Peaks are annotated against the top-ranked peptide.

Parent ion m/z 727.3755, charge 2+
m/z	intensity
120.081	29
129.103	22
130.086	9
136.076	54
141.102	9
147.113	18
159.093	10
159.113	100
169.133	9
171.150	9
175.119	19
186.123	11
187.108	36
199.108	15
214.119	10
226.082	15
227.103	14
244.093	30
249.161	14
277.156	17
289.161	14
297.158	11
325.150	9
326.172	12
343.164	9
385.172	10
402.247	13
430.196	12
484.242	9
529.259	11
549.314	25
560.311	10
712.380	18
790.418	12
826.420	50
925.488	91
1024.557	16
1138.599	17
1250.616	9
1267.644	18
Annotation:
* 175.12 = y1 +R
* 289.16 = y2 +N
* 402.25 = y3 +L
* 549.31 = y4 +F
* 712.38 = y5 +Y
* 826.42 = y6 +N
* 925.49 = y7 +V
* 1024.56 = y8 +V
* 1138.60 = y9 +N
* 1267.64 = y10 +E
* 187.11 = b2 +SV
* 430.20 = b4 +EN
* 529.26 = b5 +V
* 1250.62 = y10-NH3
* 159.11 = a2
* 186.12 = int NV-CO
* 214.12 = int NV
* 226.08 = int EN-H2O
* 244.09 = int EN
* 325.15 = int VEN-H2O
* 343.16 = int VEN
* 120.08 = imm(F)
* 136.08 = imm(Y)
Candidates, best first:
  SVENVVNYFLNR, probability 99%
Mods: none
Molecular formula: C65H100N18O20
Calculated monoisotopic mass: 1452.7361 Da
Bonds covered: 10 of 11
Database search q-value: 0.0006
Neutral mass: 1452.736 Da
Residues whose order the peaks leave open: S1-V2

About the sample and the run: Recorded for this sample: organism: Clostridium kluyveri-dominated enrichment culture; material: cell pellet; medium: mineral medium. Digestion protease: trypsin. Spectra from Q Exactive, fragmentation method HCD.